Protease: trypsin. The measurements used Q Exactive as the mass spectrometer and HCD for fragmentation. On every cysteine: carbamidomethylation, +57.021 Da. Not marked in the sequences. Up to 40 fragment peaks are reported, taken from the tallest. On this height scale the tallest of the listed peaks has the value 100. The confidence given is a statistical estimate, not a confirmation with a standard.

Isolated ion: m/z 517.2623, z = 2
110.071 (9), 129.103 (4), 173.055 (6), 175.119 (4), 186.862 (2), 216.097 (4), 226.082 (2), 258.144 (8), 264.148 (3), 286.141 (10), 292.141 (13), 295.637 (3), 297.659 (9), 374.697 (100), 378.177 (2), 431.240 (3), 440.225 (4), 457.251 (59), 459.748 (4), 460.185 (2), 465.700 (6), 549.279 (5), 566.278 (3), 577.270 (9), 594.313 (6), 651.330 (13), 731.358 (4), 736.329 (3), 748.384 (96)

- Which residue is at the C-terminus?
  Arginine, i.e. R.

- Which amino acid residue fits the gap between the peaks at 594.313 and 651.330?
  The spacing of 57.017 matches glycine (G), whose residue mass is 57.021.

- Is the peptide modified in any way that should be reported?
  Modifications to report: none.

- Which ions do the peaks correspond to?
  y1 at 175.119, y4 at 457.251, y5 at 594.313, y5(2+) at 297.659, y6 at 651.330, y7 at 748.384, y7(2+) at 374.697, y8(2+) at 431.240, y9(2+) at 459.748, b2 at 173.055, b3 at 286.141, b6 at 577.270, b8 at 731.358, y4-NH3 at 440.225, a3 at 258.144, a6 at 549.279, int. PGH at 292.141, imm. H at 110.071

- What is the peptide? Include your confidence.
  DGLPGHPGQR (confidence 99%)

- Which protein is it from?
  Collagen alpha-1(V) chain (COL5A1, P20908), residues 972 to 981 (other genes whose proteins hold it: 2).

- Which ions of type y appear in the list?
  y1, y4, y5, y6, y7, y8 and y9.

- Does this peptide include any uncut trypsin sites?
  None present.